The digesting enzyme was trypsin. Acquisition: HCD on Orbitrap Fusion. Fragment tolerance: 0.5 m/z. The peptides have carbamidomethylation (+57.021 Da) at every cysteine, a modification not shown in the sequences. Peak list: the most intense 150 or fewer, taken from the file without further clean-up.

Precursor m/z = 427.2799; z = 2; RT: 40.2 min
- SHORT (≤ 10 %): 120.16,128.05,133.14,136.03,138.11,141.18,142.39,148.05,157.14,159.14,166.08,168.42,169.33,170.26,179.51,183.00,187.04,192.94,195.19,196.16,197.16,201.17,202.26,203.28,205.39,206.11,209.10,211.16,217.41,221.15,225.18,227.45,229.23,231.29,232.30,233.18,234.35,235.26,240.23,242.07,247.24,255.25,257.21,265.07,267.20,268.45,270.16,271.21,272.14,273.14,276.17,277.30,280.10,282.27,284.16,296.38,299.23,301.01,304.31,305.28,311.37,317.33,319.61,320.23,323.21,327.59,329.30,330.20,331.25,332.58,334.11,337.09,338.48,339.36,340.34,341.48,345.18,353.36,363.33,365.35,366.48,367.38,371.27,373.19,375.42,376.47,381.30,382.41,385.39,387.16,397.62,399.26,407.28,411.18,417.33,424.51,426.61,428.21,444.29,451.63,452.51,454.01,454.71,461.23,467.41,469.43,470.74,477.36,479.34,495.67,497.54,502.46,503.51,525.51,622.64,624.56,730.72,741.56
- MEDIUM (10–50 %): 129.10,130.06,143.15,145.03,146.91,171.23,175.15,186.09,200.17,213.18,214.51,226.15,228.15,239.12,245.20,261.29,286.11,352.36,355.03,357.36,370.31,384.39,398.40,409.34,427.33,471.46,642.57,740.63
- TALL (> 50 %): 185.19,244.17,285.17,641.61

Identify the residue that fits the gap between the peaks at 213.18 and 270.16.
Taking the difference yields 56.98, in agreement with glycine (G), residue mass 57.02.

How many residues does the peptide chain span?
Residue count: 8.

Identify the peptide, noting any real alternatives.
#1 IVGINLPK: very high, 99%

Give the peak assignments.
y1-H2O = 129.10, a2 = 185.19, b2 = 213.18, y2-H2O = 226.15, y2 = 244.17, b3 = 270.16, y3 = 357.36, y4 = 471.46, y6 = 641.61, y6 13C = 642.57, y7 = 740.63, y7 13C = 741.56

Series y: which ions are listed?
y2, y3, y4, y6 and y7.

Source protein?
Receptor-type tyrosine-protein phosphatase eta (A0A8D1ZBB5), residues 1139 to 1146; number of other genes with the same peptide: 34.